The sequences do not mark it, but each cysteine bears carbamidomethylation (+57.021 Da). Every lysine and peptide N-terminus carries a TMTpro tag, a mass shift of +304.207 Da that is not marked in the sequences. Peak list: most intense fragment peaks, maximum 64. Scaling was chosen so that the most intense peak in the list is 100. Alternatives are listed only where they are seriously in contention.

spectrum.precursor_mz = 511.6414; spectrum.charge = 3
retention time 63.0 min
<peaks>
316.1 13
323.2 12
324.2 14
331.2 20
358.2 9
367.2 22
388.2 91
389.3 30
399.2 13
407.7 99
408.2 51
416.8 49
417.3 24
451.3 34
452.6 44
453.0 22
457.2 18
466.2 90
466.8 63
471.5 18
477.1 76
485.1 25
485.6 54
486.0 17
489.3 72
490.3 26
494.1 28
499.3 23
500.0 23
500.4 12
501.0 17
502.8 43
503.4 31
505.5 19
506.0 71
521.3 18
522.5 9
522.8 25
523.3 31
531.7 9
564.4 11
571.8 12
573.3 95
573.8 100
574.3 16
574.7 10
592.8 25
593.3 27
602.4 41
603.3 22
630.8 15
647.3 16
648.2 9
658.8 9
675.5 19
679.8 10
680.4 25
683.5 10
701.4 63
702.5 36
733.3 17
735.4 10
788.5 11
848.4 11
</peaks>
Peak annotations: 331.2 is y3, 388.2 is y4, 389.3 is y4 isotope, 407.7 is b6-H2O 2+, 416.8 is b6 2+, 451.3 is y9 2+, 466.2 is b7 2+, 489.3 is y5, 506.0 is precursor-H2O 3+, 523.3 is b8 2+, 573.8 is b9 2+, 602.4 is y6, 603.3 is y6 isotope, 679.8 is b12 2+, 701.4 is y7, 702.5 is y7 isotope, 733.3 is b5
Peptide: QGAATVVLTGGVR
Chance of being right: 99%
Modifications: only the fixed ones
Elemental formula: C60[13C]7H118N18[15N]2O20
Error: +1.1 ppm
Explained intensity: 44%
Bonds covered: 8 of 12
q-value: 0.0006
Precursor neutral mass: 1531.902 Da

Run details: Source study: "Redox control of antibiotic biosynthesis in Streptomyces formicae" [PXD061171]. In terms of species, the sample is from Streptomyces formicae. Sample details: material: whole-cell biomass; medium: SFM agar; time: 5 days growth. The digestion used trypsin. Instrument and fragmentation method: Orbitrap Eclipse, CID. Low-resolution MS/MS; allow 0.5 m/z on fragment masses.